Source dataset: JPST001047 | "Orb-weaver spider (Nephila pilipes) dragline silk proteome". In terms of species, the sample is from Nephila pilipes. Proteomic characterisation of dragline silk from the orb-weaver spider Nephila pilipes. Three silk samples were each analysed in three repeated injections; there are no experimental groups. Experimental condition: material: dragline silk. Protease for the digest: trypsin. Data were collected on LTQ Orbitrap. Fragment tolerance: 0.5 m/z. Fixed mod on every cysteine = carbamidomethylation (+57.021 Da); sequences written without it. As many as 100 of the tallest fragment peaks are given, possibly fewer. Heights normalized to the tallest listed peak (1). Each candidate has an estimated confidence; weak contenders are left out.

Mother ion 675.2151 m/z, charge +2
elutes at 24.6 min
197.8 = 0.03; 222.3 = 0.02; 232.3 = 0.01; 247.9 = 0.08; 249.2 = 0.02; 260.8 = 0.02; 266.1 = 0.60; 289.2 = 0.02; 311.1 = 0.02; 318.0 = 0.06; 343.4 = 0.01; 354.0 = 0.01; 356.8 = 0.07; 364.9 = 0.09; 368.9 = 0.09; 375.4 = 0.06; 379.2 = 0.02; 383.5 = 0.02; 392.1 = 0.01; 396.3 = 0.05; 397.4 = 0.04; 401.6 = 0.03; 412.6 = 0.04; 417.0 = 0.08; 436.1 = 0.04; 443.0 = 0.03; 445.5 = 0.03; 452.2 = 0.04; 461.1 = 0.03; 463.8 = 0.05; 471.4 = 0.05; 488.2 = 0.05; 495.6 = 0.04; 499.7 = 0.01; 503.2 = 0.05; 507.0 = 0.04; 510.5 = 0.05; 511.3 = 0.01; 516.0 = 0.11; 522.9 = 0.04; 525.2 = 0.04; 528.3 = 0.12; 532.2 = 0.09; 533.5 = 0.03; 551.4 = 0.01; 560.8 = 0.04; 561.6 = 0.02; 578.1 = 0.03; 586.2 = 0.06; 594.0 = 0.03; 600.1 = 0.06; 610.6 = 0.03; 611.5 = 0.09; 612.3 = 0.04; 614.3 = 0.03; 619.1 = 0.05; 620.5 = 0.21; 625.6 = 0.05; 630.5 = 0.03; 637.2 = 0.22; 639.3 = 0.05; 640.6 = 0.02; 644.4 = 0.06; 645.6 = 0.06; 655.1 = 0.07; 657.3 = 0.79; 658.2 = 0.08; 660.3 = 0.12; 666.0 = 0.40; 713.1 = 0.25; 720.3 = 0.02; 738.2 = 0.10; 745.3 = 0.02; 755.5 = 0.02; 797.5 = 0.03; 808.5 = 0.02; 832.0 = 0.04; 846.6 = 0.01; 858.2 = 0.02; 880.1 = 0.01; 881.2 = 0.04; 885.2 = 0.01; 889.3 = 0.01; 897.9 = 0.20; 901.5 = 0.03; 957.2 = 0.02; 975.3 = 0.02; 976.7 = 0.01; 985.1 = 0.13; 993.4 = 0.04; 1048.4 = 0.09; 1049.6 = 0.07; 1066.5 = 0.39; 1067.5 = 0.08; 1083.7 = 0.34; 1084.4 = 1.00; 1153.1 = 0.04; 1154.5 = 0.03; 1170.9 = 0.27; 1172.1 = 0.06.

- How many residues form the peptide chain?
  The peptide is 11 residues long.

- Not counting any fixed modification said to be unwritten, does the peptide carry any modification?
  No modification to report.

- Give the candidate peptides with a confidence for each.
  - CDCSNTCSVSC, 0.99

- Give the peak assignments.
  266.1 = y2, 364.9 = y3, 436.1 = b3, 452.2 = y4, 522.9 = b4, 594.0 = y5-18, 619.1 = b5-18, 637.2 = b5, 666.0 = prec-18^2, 713.1 = y6, 738.2 = b6, 881.2 = b7-17, 897.9 = b7, 985.1 = b8, 1084.4 = b9

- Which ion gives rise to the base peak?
  m/z 1084.4 is assigned as b9, that is, the first 9 residues (CDCSNTCSV), charge 1+.

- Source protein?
  Spider silk-constituting element SpiCE-NMa2A1 (SpiCE-NMa2A1, A0A8X6UPN3), residues 63 to 73.

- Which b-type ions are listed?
  b3, b4, b5, b6, b7, b8 and b9.

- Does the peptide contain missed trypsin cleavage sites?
  None were missed.